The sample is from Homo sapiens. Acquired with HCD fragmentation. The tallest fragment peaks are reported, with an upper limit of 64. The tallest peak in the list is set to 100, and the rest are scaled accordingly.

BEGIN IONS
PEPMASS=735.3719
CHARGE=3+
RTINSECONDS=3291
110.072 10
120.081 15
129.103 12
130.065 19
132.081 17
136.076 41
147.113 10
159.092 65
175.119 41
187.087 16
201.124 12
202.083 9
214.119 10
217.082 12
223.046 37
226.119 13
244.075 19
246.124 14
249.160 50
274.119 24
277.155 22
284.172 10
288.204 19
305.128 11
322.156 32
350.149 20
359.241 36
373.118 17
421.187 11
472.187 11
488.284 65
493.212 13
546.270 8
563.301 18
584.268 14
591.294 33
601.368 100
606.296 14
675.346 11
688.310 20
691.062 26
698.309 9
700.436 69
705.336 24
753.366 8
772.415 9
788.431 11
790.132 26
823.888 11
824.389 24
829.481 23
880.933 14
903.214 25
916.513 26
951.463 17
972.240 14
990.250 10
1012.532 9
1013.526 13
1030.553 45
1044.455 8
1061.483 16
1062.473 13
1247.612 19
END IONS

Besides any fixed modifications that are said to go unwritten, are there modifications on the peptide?
No, nothing to report.

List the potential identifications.
#1 WYAGINPSDGINSEVLEAIR: confident, 99%

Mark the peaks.
175.119: y1 | 288.204: y2 | 359.241: y3 | 488.284: y4 | 601.368: y5 | 700.436: y6 | 829.481: y7 | 916.513: y8 | 1030.553: y9 | 350.149: b2 | 421.187: b3 | 591.294: b5 | 705.336: b6 | 1013.526: y9-NH3 | 688.310: b6-NH3 | 1044.455: b10-NH3 | 322.156: a2 | 563.301: a5 | 202.083: internal NS | 217.082: internal SE | 584.268: internal PSDGIN | 136.076: imm(Y) | 159.092: imm(W)

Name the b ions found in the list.
b2, b3, b5 and b6.